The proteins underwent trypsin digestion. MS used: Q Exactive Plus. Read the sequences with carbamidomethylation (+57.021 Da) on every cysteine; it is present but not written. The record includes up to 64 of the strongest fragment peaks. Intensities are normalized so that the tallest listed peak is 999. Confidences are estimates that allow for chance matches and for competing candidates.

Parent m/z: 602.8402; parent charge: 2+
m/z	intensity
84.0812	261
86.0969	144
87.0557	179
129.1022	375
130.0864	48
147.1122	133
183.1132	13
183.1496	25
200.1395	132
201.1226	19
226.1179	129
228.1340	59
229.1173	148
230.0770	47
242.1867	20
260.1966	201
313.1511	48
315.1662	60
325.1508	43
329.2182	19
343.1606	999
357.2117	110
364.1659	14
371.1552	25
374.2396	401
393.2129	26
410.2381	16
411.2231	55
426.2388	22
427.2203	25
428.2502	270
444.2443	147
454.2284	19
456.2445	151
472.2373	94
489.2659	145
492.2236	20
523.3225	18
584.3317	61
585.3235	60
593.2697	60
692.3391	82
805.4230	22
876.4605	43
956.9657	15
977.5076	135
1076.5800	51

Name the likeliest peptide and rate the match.
* KVTAIVTQGCK, 99%

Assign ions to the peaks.
147.1122 [y1], 364.1659 [y3], 492.2236 [y4], 593.2697 [y5], 692.3391 [y6], 805.4230 [y7], 876.4605 [y8], 977.5076 [y9], 1076.5800 [y10], 329.2182 [b3], 129.1022 [y1-H2O], 130.0864 [y1-NH3], 84.0812 [immonium K-NH3], 86.0969 [immonium L/I]

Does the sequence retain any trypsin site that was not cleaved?
Count: 1. Location: after K1.

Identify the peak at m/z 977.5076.
m/z 977.5076 = y9; the last 9 residues (TAIVTQGCK), charge 1+.